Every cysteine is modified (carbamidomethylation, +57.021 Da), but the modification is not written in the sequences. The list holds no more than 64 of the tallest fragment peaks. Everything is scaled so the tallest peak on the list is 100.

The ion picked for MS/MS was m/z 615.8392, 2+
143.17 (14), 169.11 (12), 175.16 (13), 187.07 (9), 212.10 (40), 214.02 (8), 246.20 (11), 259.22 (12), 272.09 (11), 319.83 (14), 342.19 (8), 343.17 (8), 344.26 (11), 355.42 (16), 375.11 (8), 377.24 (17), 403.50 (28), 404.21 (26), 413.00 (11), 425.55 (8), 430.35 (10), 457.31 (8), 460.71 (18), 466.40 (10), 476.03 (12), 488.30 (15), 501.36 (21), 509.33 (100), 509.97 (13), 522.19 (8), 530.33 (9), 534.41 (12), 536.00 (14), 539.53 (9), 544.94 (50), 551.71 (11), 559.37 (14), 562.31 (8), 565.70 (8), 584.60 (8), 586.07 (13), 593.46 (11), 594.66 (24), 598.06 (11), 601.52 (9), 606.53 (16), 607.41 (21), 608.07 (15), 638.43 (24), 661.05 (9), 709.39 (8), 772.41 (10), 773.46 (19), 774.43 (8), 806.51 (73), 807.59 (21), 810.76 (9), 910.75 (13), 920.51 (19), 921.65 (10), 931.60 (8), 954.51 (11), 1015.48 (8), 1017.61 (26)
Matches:
1. AAAPNPAHAALAR, probability 99%
Modified residues: none | Theoretical neutral mass: 1229.6629 Da | Precursor mass error: +0.8 ppm | Matched intensity: 46% | Protein: NAD-dependent protein deacylase (cobB, A0AAX3WP20) | Residues: 62-74 | Stretches of unproven order: A10-L11
Fragment assignments: 143.17 -> b_2 | 175.16 -> y_1 | 214.02 -> b_3 | 246.20 -> y_2 | 319.83 -> y_6++ | 355.42 -> y_7++ | 430.35 -> y_4 | 501.36 -> y_5 | 509.33 -> y_10++ | 522.19 -> b_6 | 544.94 -> y_11++ | 593.46 -> b_7 | 638.43 -> y_6 | 709.39 -> y_7 | 773.46 -> a_9 | 806.51 -> y_8 | 807.59 -> y_8 isotope | 920.51 -> y_9 | 921.65 -> y_9 isotope | 1017.61 -> y_10

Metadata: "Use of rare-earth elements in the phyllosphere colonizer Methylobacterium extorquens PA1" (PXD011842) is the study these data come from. The biological material was derived from Methylorubrum extorquens PA1. Conditions of this sample: strain: PA1; material: bacterial cells. Proteins were cut into peptides with trypsin. MS2 spectra: HCD, acquired on Orbitrap Fusion. Expect fragment mass errors of up to 0.5 m/z.